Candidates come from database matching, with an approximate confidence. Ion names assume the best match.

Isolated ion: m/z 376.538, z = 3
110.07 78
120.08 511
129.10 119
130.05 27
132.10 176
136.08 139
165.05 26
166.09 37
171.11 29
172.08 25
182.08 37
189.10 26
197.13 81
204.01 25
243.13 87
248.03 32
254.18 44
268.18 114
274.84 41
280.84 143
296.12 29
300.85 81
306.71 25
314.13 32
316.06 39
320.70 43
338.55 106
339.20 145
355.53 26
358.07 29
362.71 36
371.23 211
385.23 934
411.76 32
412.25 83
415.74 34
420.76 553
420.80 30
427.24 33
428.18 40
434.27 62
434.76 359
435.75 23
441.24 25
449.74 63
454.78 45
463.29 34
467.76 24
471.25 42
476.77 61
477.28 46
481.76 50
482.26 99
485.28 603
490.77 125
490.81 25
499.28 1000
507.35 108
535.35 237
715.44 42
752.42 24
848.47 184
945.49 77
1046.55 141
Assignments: 166.09 y1, 535.35 b4, 268.18 b4^2+, 848.47 b7, 481.76 b8^2+, 715.44 b6-18, 415.74 b7-18^2+, 945.49 b8-17, 507.35 a4, 110.07 H immonium, 120.08 F immonium
Proposed peptide: RKLHPTDNF
Reliability: 90%
Mods: none
Intensity explained: 19%
Cleavages seen: 3 of 8
Protein: Phenazine biosynthesis-like domain-containing protein (PBLD, P30039)
Residues whose order the peaks leave open: R1-H4, P5-D7

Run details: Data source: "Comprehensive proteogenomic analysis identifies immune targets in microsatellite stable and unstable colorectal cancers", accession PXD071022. Biological source: Homo sapiens. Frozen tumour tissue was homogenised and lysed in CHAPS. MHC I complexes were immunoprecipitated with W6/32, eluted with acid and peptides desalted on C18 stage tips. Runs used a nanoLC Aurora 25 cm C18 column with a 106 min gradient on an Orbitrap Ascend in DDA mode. Enzyme field: none; sample not digested. Mass spectrometer used: Orbitrap Ascend.